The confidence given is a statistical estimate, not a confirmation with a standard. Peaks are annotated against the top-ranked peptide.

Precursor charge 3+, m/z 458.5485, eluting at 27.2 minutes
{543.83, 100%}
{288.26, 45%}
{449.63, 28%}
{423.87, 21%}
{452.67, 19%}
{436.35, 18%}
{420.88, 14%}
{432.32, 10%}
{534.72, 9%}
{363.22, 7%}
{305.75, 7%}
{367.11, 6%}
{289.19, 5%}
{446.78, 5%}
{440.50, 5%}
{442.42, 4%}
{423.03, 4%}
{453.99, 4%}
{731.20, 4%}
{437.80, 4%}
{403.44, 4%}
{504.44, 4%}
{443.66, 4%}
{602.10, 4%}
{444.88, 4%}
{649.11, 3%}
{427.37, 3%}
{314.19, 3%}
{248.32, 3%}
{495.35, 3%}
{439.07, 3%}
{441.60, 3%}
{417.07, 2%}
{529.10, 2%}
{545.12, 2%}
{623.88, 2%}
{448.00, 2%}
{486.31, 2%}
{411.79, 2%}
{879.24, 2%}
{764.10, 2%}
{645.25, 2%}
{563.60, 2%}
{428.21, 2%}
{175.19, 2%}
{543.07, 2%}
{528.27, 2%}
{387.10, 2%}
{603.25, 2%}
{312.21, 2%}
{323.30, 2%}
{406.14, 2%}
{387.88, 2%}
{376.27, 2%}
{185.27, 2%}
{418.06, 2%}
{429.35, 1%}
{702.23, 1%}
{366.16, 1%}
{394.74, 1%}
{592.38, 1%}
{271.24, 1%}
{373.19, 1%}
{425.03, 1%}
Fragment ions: 288.26 y2, 403.44 y3, 420.88 b5^2, 440.50 y7^2, 452.67 prec-18^3, 486.31 b6^2, 495.35 b2, 504.44 y8^2, 534.72 b7-18^2 or y4, 543.83 b7^2
Best candidate: [TMT6plex]-HQDDDMDIR
Match confidence: confident, 99%
Modified residues: a TMT 6/10/11-plex tag on the N-terminus
Chemical formula: C52[13C]4H89N16[15N]O21S
Error: -0.5 ppm
Backbone bonds with an ion: 5 of 8
Organism: Mus musculus
Residues whose order the peaks leave open: I8-R9

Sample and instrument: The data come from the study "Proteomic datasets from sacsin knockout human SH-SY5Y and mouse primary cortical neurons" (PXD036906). The sample material stems from Mus musculus. Digestion: trypsin. These are CID spectra. MS2 resolution: low (0.5 m/z tolerance).